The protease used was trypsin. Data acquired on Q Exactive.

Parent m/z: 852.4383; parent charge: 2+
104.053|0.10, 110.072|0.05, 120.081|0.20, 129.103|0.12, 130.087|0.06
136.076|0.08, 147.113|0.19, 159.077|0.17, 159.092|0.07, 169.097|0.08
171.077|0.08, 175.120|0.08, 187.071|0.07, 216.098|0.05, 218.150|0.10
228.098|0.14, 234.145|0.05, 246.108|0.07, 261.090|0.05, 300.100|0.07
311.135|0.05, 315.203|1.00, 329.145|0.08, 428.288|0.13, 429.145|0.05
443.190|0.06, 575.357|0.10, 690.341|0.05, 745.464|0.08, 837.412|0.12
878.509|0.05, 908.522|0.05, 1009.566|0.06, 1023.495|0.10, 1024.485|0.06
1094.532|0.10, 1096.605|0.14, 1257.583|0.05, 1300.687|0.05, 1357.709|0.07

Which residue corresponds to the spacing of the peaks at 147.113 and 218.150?
It works out to 71.037, which fits alanine (A) (residue mass 71.037).

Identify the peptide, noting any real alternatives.
TGSTGGFSTYAVFIPAK [0.99]

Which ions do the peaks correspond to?
120.081 immonium F | 129.103 y1-H2O | 130.087 y1-NH3 | 136.076 immonium Y | 147.113 y1 | 159.077 b2 | 169.097 internal PA | 216.098 internal TGG | 218.150 y2 | 228.098 b3-H2O | 246.108 b3 | 315.203 y3 | 329.145 b4-H2O | 428.288 y4 | 443.190 b6-H2O | 575.357 y5 | 745.464 y7 | 908.522 y8 | 1009.566 y9 | 1096.605 y10 | 1300.687 y12 | 1357.709 y13

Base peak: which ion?
Peak m/z 315.203 -> y3: the last 3 residues (PAK), charge 1+.

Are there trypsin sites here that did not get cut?
No site was missed.

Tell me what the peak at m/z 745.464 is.
Identity of m/z 745.464: y7 - the last 7 residues (AVFIPAK), charge 1+.